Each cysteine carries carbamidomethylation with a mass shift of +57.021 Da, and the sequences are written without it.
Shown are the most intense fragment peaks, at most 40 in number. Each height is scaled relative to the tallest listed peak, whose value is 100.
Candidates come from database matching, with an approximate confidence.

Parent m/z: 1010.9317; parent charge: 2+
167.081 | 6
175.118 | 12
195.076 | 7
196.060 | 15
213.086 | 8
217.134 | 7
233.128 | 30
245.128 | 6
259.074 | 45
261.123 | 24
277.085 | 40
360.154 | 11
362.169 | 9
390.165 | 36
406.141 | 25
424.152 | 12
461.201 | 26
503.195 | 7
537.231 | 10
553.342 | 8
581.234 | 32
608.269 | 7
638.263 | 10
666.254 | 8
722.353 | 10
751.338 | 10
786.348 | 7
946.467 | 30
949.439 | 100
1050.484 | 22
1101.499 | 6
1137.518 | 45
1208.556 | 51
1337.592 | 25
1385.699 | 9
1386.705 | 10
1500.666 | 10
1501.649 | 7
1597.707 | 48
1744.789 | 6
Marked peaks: no ion series assigned
Peptide matches: unknown
Neutral mass: 2019.849 Da

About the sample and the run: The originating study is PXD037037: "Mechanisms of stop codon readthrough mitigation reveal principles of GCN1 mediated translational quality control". Species listed for the study: Caenorhabditis elegans and Homo sapiens. The peptides come from proteins digested with trypsin. Fragmentation was carried out by HCD, with Q Exactive HF as the instrument.